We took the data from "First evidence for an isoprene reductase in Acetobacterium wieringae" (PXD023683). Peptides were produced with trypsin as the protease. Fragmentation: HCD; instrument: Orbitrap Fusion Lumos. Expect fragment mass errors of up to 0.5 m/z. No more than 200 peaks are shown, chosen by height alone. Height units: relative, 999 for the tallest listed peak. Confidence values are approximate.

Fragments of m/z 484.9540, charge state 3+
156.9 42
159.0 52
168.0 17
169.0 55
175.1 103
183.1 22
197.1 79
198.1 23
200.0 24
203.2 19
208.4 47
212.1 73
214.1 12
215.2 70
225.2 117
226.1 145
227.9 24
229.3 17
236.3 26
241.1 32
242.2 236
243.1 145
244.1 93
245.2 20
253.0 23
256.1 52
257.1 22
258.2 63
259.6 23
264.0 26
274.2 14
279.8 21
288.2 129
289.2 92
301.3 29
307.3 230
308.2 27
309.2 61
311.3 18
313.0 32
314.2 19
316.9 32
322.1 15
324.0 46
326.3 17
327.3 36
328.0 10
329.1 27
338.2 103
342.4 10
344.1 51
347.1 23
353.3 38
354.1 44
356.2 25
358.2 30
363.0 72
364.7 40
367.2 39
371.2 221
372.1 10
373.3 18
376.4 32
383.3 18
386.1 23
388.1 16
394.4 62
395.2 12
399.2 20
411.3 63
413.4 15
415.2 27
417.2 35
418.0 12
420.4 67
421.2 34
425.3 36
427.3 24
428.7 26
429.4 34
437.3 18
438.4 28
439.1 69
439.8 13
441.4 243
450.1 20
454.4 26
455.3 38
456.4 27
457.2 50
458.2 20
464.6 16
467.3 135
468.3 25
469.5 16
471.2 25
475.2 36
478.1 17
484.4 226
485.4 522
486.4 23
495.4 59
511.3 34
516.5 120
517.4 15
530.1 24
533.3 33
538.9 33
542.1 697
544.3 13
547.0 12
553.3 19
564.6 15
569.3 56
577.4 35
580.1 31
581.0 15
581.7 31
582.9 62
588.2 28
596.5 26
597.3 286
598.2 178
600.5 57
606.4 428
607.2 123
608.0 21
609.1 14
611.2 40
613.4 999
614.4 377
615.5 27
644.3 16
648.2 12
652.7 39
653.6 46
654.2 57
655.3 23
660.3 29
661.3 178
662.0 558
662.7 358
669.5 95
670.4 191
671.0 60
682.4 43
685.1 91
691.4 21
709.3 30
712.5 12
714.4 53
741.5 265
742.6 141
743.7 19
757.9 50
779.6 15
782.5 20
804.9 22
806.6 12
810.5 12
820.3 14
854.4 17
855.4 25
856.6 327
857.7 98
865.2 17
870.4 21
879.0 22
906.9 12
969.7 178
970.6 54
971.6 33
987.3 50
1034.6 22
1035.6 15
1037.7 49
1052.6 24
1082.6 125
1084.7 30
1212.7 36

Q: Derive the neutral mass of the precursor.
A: The m/z less the proton mass (1.00728), all multiplied by 3, is 1451.840 Da.

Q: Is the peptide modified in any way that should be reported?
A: None.

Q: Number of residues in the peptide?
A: Residue count: 12.

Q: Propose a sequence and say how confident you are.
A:
- LQELLDKPVELR, probability 99%

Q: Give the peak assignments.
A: {"175.1": "y1", "225.2": "b2-NH3", "242.2": "b2", "288.2": "y2", "307.3": "y5++", "353.3": "b3-H2O", "371.2": "b3 or y6++", "417.2": "y3", "467.3": "b4-NH3", "468.3": "b4-NH3 13C", "516.5": "y4", "517.4": "y4 13C", "542.1": "y9++", "597.3": "b5", "606.4": "y10++", "613.4": "y5", "614.4": "y5 13C", "670.4": "y11++", "741.5": "y6", "742.6": "y6 13C", "856.6": "y7", "857.7": "y7 13C", "969.7": "y8", "970.6": "y8 13C", "1082.6": "y9"}

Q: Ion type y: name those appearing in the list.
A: y1, y2, y3, y4, y5, y6, y7, y8, y9, y10 and y11.